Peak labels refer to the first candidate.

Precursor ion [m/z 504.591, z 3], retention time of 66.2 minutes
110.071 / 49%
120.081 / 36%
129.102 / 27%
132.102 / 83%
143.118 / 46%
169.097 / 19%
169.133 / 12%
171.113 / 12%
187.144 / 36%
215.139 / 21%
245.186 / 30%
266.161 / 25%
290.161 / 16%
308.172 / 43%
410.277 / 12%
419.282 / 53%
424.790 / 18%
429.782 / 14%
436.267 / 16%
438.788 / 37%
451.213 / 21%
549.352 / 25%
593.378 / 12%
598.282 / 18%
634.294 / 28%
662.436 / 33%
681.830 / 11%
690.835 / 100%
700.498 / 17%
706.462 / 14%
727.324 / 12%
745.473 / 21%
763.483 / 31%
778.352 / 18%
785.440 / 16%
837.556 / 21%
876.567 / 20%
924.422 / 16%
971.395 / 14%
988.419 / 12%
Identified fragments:
- 132.102: y1
- 245.186: y2
- 785.440: y7
- 451.213: b3
- 598.282: b4
- 727.324: b5
- 971.395: b7
- 634.294: b10^2
- 690.835: b11^2
- 778.352: b6-64
- 681.830: b11-18^2
- 410.277: KPAL internal
- 120.081: immonium F
Proposed sequence: RM(ox)FFEDEKPALL
Match probability: 99%
Formula: C69H106N16O20S
Calculated mass: 1510.7490 Da
Bond coverage: 6 of 11
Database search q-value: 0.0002
Source protein: Cytoskeleton-associated protein 5 (CKAP5, Q14008)
Position in protein: 791-802
Order not shown by the fragments: R1-F3, D6-E7, K8-A10
Apparently also in the isolation window: AVHKLLTLI/2 at m/z 504.34, with b2 171.113, b3 308.172, b4 436.267, b5 549.352, b6 662.436, y6 700.498, b7 763.483, y7 837.556, b8 876.567

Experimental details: Species of origin: Homo sapiens. Experimental condition: run type: fraction series; strain: SK-N-MC expressing HLA-A*02:01; material: cells; health: Ewing sarcoma; treatment: interferon gamma; dose: 100 IU/mL; time: 24 h; extract: HLA class I peptides (bb7.2 immunoprecipitation); fraction: 9. Enzyme: none (no digestion step). Mass spectrometer Orbitrap Fusion, fragmentation HCD.